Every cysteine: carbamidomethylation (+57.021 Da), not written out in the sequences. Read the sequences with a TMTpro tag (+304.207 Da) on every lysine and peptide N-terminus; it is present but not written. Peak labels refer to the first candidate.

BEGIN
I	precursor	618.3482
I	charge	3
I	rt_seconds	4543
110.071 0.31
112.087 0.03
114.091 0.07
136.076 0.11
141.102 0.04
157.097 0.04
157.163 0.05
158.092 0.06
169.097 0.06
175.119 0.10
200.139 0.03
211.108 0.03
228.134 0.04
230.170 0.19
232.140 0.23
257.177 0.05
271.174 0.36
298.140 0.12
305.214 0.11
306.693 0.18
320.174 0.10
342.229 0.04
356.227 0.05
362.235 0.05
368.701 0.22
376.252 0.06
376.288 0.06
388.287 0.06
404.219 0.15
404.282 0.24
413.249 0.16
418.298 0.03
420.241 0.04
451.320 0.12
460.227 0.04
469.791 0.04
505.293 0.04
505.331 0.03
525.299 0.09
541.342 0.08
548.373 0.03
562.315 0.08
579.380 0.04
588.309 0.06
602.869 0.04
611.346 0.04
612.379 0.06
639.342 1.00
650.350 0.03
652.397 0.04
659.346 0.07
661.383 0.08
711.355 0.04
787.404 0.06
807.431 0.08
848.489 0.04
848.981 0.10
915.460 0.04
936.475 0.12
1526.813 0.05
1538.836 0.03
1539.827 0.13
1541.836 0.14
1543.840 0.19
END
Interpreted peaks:
175.12  y1 +R
232.14  y2 +G
588.31  y6
659.35  y7 +A
787.40  y8 +Q
915.46  y9 +Q
404.28  b1 +V
541.34  b2 +H
271.17  b2++
612.38  b3 +A
306.69  b3++
356.23  b4++ +V
413.25  b5++ +N
469.79  b6++ +L
158.09  y1-NH3
376.29  a1
110.07  imm H
112.09  imm R-NH3
305.21  tag ion
Matches:
1. VHAVNLQQAGLADGR (0.99)
PTMs: only the fixed ones; Calculated mass: 1852.0240 Da; Precursor mass error: -0.7 ppm; Share of listed intensity explained: 35%; Cleavages seen: 11 of 14; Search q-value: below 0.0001; Measured neutral mass: 1852.023 Da; Stretches of unproven order: G10-D13

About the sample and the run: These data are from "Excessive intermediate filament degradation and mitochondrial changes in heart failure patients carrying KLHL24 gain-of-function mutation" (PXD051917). Sample organism: Homo sapiens. Cleaved with trypsin. Mass spectrometer Orbitrap Exploris 480, fragmentation HCD.